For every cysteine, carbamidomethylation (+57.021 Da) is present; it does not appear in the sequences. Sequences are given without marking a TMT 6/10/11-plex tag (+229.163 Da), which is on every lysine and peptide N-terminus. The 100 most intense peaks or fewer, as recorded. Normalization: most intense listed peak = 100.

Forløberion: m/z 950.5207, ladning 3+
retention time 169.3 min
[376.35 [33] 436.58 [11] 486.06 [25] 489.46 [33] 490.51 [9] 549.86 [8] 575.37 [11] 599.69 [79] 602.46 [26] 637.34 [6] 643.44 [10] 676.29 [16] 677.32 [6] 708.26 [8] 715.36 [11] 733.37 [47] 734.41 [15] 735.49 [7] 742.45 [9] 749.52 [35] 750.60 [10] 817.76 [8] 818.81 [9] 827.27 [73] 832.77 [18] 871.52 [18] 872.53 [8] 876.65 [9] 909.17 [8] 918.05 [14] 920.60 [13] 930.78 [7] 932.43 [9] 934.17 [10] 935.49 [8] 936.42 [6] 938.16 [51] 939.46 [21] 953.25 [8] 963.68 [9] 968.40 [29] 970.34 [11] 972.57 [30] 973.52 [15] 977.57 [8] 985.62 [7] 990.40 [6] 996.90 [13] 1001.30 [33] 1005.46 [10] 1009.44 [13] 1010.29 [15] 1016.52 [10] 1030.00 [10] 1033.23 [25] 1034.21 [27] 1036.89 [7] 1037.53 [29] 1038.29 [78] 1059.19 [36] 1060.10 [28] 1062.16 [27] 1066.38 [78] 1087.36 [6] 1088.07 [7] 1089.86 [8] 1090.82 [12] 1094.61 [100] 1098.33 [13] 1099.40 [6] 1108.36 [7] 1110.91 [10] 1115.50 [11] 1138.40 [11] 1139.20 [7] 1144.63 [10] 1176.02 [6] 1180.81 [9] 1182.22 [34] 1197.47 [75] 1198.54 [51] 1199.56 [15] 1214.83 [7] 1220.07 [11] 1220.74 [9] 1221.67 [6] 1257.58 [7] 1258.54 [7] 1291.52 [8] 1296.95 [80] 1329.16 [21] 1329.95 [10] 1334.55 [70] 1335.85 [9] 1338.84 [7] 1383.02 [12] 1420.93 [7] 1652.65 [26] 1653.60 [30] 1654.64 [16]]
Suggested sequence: SPTGAVEVQVPEDPVVALVGTDATLR 99%
Modifications: only the fixed ones; Elemental formula: C122[13C]4H210N31[15N]O42; Mass error: +0.6 ppm; Matched intensity: 26%; Bonds covered: 11 of 25; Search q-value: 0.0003; From protein: CD276 antigen (CD276, Q5ZPR3); Residues: 242-267; Organism: Homo sapiens; Order not fixed by the main ion series: S1-V6, P11-V15, A17-L18, D22-R26
What each peak is:
575.37 → y5
676.29 → y6
677.32 → y6 isotope
733.37 → y7
734.41 → y7 isotope
742.45 → b6
827.27 → y16 2+
871.52 → b7
872.53 → b7 isotope
876.65 → y17 2+
970.34 → b8
990.40 → y19 2+
1009.44 → b18 2+
1016.52 → y10
1059.19 → b19 2+
1087.36 → b20 2+
1115.50 → y11
1138.40 → b21 2+
1197.47 → b10
1198.54 → b10 isotope
1329.16 → b25-H2O 2+
1652.65 → y16
1653.60 → y16 isotope

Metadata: Organism of origin: Homo sapiens. Proximity-labelled cells lysed, methanol-precipitated, reduced/alkylated, biotinylated proteins enriched on streptavidin agarose, on-bead trypsin digestion, TMT10plex labelling, pooled, desalted; LC-MS/MS on Orbitrap Fusion Lumos. The peptides result from digestion with trypsin. Data were collected with CID fragmentation on Orbitrap Fusion Lumos. MS2 resolution: low (0.5 m/z tolerance).